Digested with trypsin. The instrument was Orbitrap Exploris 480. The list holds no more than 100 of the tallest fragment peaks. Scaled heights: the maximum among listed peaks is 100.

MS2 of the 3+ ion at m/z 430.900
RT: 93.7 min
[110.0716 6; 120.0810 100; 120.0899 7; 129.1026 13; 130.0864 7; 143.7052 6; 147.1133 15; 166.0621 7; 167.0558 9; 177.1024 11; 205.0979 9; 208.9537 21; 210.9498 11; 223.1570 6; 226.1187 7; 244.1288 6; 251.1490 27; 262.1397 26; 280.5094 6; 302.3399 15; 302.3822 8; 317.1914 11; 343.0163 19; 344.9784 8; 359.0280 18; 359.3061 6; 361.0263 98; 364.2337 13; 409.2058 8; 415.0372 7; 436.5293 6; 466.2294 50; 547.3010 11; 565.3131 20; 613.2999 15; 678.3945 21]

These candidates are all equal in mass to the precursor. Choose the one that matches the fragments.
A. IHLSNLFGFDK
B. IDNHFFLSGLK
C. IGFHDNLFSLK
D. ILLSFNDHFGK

Answer: A
In terms of matched b and y ions, the counts are 9 for A, 1 for B, 1 for C and 1 for D.

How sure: very high, 99%
Annotation: 120.0810 = F immonium, 466.2294 = y4, 251.1490 = b2, 262.1397 = y2, 678.3945 = b6, 565.3131 = b5, 613.2999 = y5, 147.1133 = y1, 129.1026 = y1-H2O, 364.2337 = b3, 547.3010 = b5-H2O, 177.1024 = internal-FG-CO, 205.0979 = internal-FG, 409.2058 = y3, 130.0864 = y1-NH3, 244.1288 = y2-H2O, 223.1570 = a2, 110.0716 = H immonium